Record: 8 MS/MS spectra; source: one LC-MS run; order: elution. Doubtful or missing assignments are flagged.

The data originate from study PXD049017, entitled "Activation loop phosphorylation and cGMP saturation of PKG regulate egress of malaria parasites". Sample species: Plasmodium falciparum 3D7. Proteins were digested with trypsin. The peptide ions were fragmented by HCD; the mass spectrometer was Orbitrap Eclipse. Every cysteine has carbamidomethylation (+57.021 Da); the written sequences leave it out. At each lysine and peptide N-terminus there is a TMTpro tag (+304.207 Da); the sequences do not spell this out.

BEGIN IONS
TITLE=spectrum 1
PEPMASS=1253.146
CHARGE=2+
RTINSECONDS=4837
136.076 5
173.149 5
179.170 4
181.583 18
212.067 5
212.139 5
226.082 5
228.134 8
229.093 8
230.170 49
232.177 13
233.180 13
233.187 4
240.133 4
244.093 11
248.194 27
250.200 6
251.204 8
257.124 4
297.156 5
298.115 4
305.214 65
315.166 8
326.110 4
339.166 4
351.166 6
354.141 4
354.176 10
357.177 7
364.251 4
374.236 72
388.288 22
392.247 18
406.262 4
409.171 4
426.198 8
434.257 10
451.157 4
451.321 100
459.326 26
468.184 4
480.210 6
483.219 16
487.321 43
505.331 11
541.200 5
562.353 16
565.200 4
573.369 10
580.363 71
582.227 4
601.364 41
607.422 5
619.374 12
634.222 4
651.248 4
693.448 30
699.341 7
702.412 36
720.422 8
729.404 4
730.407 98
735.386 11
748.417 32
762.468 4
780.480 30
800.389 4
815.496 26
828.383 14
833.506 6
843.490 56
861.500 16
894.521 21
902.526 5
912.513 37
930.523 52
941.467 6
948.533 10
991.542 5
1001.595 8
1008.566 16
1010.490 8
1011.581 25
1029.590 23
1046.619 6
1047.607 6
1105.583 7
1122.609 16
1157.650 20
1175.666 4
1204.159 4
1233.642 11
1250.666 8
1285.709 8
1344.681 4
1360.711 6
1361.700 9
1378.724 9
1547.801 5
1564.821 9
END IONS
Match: S(+79.97)INEISVQQNNNSIEK, 99%
Measured neutral mass: 2504.277 Da
Peak identities: 451.321 y1 | 730.407 b4-H3PO4 | 580.363 y2 | 305.214 whole tag | 843.490 b5-H3PO4 | 930.523 b6-H3PO4 | 487.321 b2-H3PO4 | 601.364 b3-H3PO4 | 693.448 y3 | 780.480 y4 | 1029.590 b7-H3PO4 | 894.521 y5 | 1157.650 b8-H3PO4 | 1008.566 y6 | 1122.609 y7 | 562.353 y2-H2O | 828.383 b4 | 244.093 int. NE | 1233.642 y8-NH3 | 1564.821 y11 | 1361.700 y9-NH3 | 1378.724 y9 | 1010.490 b6-H2O | 228.134 int. IN | 229.093 int. NN | 1250.666 y8 | 315.166 int. SVQ | 1285.709 b9-H3PO4 | 1105.583 y7-NH3 | 699.341 b3 | 357.177 int. INE | 941.467 b5 | 1360.711 y9-H2O | 297.156 int. SVQ-H2O | 226.082 int. NE-H2O | 991.542 y6-NH3 | 1547.801 y11-NH3 | 762.468 y4-H2O | 800.389 a4 | 339.166 int. INE-H2O | 1204.159 precursor-H3PO4 2+ | 257.124 int. QQ

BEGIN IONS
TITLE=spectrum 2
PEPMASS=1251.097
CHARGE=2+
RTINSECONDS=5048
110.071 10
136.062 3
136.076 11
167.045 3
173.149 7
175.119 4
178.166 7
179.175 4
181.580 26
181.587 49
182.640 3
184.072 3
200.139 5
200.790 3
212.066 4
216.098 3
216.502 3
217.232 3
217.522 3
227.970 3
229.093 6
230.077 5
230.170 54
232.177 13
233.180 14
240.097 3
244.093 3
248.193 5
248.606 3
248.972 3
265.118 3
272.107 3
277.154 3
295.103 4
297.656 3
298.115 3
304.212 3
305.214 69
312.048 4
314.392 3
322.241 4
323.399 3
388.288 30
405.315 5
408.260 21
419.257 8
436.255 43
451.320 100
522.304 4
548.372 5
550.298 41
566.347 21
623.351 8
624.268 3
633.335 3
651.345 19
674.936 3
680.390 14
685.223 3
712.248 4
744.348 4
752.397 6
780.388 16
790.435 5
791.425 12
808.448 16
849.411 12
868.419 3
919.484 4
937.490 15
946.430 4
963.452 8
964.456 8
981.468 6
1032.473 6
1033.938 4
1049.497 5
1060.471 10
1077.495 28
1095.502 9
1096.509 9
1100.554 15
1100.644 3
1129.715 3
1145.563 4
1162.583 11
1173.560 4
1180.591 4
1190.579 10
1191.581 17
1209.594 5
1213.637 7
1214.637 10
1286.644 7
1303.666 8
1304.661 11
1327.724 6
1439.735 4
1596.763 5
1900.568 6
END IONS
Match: MNTES(+79.97)NNILYEQNDK, 99%
Measured neutral mass: 2500.179 Da
Peak identities: 451.320 y1 | 305.214 whole tag | 436.255 b1 | 550.298 b2 | 1077.495 b7-H3PO4 | 566.347 y2 | 408.260 a1 | 651.345 b3 | 808.448 y4 | 780.388 b4 | 937.490 y5 | 1100.554 y6 | 680.390 y3 | 791.425 y4-NH3 | 849.411 b5-H3PO4 | 136.076 imm(Y) | 1304.661 b9-H3PO4 13C | 1190.579 b8-H3PO4 | 1214.637 y7 13C | 964.456 b6-H3PO4 13C | 963.452 b6-H3PO4 | 1303.666 b9-H3PO4 | 623.351 a3 | 1213.637 y7 | 229.093 int. NN | 752.397 a4 | 230.077 int. ND | 790.435 y4-H2O | 522.304 a2 | 919.484 y5-H2O | 216.098 int. NT | 633.335 b3-H2O | 277.154 int. LY

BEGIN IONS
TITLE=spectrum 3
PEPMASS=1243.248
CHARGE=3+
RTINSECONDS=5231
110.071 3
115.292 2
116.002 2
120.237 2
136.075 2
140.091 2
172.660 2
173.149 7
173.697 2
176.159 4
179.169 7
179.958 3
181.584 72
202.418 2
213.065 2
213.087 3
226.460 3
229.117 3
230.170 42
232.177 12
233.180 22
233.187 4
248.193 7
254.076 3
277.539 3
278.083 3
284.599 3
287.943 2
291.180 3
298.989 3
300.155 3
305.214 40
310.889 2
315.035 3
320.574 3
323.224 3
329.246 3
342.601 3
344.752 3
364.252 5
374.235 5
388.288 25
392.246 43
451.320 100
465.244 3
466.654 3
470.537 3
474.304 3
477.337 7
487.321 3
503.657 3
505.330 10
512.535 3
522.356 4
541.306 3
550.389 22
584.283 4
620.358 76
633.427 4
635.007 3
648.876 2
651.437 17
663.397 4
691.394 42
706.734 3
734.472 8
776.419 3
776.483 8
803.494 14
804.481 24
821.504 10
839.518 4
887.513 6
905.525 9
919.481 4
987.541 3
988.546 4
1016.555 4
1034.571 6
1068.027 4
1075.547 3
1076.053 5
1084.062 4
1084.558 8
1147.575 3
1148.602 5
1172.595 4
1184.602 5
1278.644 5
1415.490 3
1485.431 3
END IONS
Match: SIDALTENENNKNDAECS(+79.97)DST(+79.97)TVK, 70%; else SIDALTENENNKNDAECS(+79.97)DS(+79.97)TTVK, 30%
Measured neutral mass: 3726.722 Da
Peak identities, assuming the first: 451.320 y1 | 620.358 b3 | 392.246 b1 | 691.394 b4 | 305.214 whole tag | 804.481 b5 | 550.389 y2 | 651.437 y3 | 821.504 y5-H3PO4 | 505.330 b2 | 905.525 b6 | 1084.558 b14 2+ 13C | 776.483 a5 | 734.472 y4-H3PO4 | 477.337 a2 | 887.513 b6-H2O | 1034.571 b7 | 364.252 a1 | 1076.053 b14-NH3 2+ 13C | 1148.602 b8 | 1084.062 b14 2+ | 663.397 a4 | 919.481 y5 | 1016.555 b7-H2O | 633.427 y3-H2O | 776.419 int. NKND | 1075.547 b14-NH3 2+ | 300.155 int. IDA | 229.117 int. ID | 487.321 b2-H2O

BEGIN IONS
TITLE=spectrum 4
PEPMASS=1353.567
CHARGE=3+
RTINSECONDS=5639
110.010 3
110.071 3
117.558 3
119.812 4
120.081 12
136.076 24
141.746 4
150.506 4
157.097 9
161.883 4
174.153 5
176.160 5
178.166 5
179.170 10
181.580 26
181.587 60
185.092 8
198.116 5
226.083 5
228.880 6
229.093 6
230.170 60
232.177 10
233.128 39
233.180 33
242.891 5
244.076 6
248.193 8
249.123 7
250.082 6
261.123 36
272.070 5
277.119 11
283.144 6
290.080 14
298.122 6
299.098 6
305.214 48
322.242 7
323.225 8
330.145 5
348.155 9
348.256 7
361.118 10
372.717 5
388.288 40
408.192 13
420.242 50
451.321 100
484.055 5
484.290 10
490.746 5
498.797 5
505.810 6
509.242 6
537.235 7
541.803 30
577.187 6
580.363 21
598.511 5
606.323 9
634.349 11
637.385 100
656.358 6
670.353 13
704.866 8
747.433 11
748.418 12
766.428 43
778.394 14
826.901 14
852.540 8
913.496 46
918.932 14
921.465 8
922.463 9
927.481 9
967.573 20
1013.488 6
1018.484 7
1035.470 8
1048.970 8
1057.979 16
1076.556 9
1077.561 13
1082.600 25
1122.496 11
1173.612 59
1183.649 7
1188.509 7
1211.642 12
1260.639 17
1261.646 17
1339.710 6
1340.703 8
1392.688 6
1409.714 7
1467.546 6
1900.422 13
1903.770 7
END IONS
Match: DKDDEQS(+79.97)EDS(+79.97)NYDECEASPYFEGEK, 55%; else DKDDEQS(+79.97)EDSNY(+79.97)DECEASPYFEGEK, 30%; else DKDDEQSEDS(+79.97)NY(+79.97)DECEASPYFEGEK, 5%; else DKDDEQS(+79.97)EDSNYDECEAS(+79.97)PYFEGEK, 5%
Measured neutral mass: 4057.679 Da
Peak identities, assuming the first: 637.385 y3 | 451.321 y1 | 1173.612 y7 | 420.242 b1 | 305.214 whole tag | 913.496 y5 | 766.428 y4 | 233.128 int. PY-CO | 261.123 int. PY | 541.803 b4 2+ | 1082.600 b4 | 136.076 imm(Y) | 580.363 y2 | 967.573 b3 | 1261.646 y8 13C | 1260.639 y8 | 290.080 int. EC | 826.901 b9-H3PO4 2+ | 408.192 int. PYF | 670.353 b6 2+ | 748.418 y4-H2O | 120.081 imm(F) | 1211.642 b5 | 277.119 int. FE | 484.290 b3 2+ | 361.118 int. CEA | 157.097 int. SP-CO | 1076.556 y6 | 348.155 int. SPY | 606.323 b5 2+ | 1340.703 b6 13C | 852.540 b2 | 704.866 b7-H3PO4 2+ | 185.092 int. SP | 1183.649 a5 | 249.123 int. FE-CO | 537.235 int. PYFE | 1339.710 b6 | 330.145 int. SPY-H2O | 272.070 int. EC-H2O

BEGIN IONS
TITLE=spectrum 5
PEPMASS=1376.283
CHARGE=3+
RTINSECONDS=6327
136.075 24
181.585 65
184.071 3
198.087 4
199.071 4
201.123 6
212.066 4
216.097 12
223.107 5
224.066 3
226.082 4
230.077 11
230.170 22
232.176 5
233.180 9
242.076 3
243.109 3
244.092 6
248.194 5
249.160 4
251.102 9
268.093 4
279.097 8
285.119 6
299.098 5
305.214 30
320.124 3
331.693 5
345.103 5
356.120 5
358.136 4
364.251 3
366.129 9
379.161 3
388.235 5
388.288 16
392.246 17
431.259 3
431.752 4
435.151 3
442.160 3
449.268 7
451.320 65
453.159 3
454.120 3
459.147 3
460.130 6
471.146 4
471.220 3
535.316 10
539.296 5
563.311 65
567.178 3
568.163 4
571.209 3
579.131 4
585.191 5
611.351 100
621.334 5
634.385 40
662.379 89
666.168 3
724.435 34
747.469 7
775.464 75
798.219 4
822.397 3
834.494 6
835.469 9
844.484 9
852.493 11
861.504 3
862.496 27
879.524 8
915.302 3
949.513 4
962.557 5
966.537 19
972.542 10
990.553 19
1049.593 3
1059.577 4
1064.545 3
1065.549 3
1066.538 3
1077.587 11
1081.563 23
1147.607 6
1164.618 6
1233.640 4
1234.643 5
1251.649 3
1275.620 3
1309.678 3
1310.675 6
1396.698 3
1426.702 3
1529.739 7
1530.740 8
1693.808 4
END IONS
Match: SGNVLSQSSSYDYITNS(+79.97)DGNDNDDIDNQICK, 45%; else SGNVLSQSSSYDYIT(+79.97)NSDGNDNDDIDNQICK, 25%; else SGNVLSQSSSYDY(+79.97)ITNSDGNDNDDIDNQICK, 25%
Measured neutral mass: 4125.827 Da
Peak identities, assuming the first: 611.351 y2 | 662.379 b4 | 775.464 b5 | 451.320 y1 | 563.311 b3 | 634.385 a4 | 724.435 y3 | 305.214 whole tag | 862.496 b6 | 136.075 imm(Y) | 1081.563 y6 | 990.553 b7 | 966.537 y5 | 392.246 b1 | 216.097 int. SQ | 852.493 y4 | 1077.587 b8 | 230.077 int. ND | 535.316 a3 | 972.542 b7-H2O | 844.484 b6-H2O | 835.469 y4-NH3 | 366.129 int. SYD | 251.102 int. SY | 1530.740 b12 13C | 279.097 int. YD | 449.268 b2 | 1529.739 b12 | 747.469 a5 | 1164.618 b9 | 460.130 int. DNDD | 201.123 int. LS | 1234.643 b10-H2O 13C | 223.107 int. SY-CO | 345.103 int. DND | 962.557 a7 | 1059.577 b8-H2O | 358.136 int. DNQ | 1233.640 b10-H2O | 198.087 int. SQ-H2O | 949.513 y5-NH3 | 442.160 int. YDY | 471.220 int. IDNQ | 1396.698 b11-H2O | 364.251 a1 | 431.259 b2-H2O | 243.109 int. NQ | 1065.549 y6-NH3 13C | 459.147 int. NDND | 1064.545 y6-NH3 | 1049.593 a8 | 1309.678 y8 | 1251.649 b10 | 453.159 int. SSYD

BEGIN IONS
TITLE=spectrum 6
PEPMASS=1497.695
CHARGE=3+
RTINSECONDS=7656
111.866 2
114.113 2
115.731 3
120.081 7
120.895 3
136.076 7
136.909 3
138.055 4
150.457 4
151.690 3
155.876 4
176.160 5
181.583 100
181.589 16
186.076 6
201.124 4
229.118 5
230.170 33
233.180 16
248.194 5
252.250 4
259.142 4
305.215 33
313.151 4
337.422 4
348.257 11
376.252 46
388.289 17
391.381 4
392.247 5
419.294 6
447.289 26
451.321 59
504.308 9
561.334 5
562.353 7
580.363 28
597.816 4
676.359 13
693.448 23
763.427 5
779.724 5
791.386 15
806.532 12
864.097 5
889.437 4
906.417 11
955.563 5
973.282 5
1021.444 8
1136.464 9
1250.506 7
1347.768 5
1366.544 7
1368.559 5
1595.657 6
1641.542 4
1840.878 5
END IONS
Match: AAGGDDDDDNDIDLFGDDDDNTKDSAS(+79.97)NLLLEK, 40%; else AAGGDDDDDNDIDLFGDDDDNTKDS(+79.97)ASNLLLEK, 35%; else AAGGDDDDDNDIDLFGDDDDNT(+79.97)KDSASNLLLEK, 10%
Measured neutral mass: 4490.063 Da
Peak identities, assuming the first: 451.321 y1 | 376.252 b1 | 305.215 whole tag | 580.363 y2 | 447.289 b2 | 693.448 y3 | 791.386 b6 | 676.359 b5 | 806.532 y4 | 906.417 b7 | 348.257 a1 | 1136.464 b9 | 504.308 b3 | 1021.444 b8 | 562.353 y2-H2O | 120.081 imm(F) | 1250.506 b10 | 419.294 a2 | 561.334 b4 | 763.427 int. DNTK | 229.118 int. DI | 201.124 int. DI-CO

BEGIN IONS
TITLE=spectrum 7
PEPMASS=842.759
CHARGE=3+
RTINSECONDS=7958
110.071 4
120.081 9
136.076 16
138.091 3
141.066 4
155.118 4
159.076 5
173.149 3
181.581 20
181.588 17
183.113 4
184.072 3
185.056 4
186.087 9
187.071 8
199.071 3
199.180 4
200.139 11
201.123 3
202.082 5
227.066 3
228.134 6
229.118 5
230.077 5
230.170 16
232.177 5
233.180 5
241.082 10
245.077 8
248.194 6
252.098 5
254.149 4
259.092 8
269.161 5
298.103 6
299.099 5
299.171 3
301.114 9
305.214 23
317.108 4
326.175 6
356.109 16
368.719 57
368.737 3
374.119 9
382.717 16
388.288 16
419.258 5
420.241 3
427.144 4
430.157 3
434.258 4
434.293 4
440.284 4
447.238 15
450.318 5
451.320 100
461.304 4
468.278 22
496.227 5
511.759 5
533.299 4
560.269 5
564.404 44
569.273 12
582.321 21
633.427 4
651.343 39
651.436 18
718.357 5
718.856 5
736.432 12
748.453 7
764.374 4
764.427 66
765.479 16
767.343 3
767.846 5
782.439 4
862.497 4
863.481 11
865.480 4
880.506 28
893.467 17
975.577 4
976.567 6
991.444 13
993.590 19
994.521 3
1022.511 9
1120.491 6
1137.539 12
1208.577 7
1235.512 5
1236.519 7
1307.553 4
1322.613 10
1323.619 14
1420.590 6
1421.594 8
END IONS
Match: YNS(+79.97)IEEDANILDNSLK, 99%
Measured neutral mass: 2525.255 Da
Peak identities: 451.320 y1 | 764.427 b4-H3PO4 | 564.404 y2 | 651.343 b3-H3PO4 | 880.506 y5 | 305.214 whole tag | 468.278 b1 | 582.321 b2 | 993.590 y6 | 651.436 y3 | 893.467 b5-H3PO4 | 765.479 y4 | 136.076 imm(Y) | 356.109 int. EED-H2O | 1323.619 b9-H3PO4 13C | 991.444 b5 | 1137.539 b7-H3PO4 | 200.139 int. NI-CO | 863.481 y5-NH3 | 1322.613 b9-H3PO4 | 241.082 int. EE-H2O | 301.114 int. DAN | 374.119 int. EED | 186.087 int. AN | 1022.511 b6-H3PO4 | 187.071 int. DA | 245.077 int. ED | 259.092 int. EE | 1421.594 b9 13C | 1236.519 b7 13C | 748.453 y4-NH3 | 1208.577 b8-H3PO4 | 228.134 int. NI | 1120.491 b6 | 1420.590 b9 | 976.567 y6-NH3 | 230.077 int. DN | 229.118 int. LD | 202.082 int. NS | 1235.512 b7 | 159.076 int. DA-CO | 299.099 int. DNS-H2O | 440.284 a1 | 975.577 y6-H2O | 317.108 int. DNS | 862.497 y5-H2O | 183.113 int. SL-H2O | 633.427 y3-H2O | 434.293 y1-NH3 | 201.123 int. SL | 299.171 int. ANI | 227.066 int. ED-H2O | 430.157 int. EDAN | 184.072 int. NS-H2O

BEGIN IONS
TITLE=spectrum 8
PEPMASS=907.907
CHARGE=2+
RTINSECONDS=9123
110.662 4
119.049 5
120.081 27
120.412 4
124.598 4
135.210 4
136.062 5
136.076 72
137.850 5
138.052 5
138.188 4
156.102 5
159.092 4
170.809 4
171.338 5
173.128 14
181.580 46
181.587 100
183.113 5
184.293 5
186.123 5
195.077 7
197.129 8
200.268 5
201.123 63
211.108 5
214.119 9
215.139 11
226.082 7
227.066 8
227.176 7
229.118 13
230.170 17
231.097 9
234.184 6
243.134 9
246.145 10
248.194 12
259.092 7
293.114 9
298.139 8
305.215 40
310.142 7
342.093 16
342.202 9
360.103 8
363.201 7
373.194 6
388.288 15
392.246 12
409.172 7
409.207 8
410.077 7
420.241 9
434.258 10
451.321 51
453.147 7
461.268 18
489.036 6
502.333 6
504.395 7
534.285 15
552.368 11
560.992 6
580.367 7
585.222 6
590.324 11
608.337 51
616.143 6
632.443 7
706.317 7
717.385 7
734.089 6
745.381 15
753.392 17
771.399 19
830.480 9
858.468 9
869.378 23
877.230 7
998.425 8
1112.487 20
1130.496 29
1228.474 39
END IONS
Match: SS(+79.97)FYEDDLLDIN, 98%
Measured neutral mass: 1813.799 Da
Peak identities: 136.076 imm(Y) | 608.337 b3-H3PO4 | 305.215 whole tag | 1228.474 b7 | 1130.496 b7-H3PO4 | 120.081 imm(F) | 869.378 b4 | 771.399 b4-H3PO4 | 461.268 b2-H3PO4 | 342.093 int. EDD-H2O | 229.118 y2-NH3 | 392.246 b1 | 246.145 y2 | 342.202 int. DLL | 360.103 int. EDD | 998.425 b5 | 706.317 b3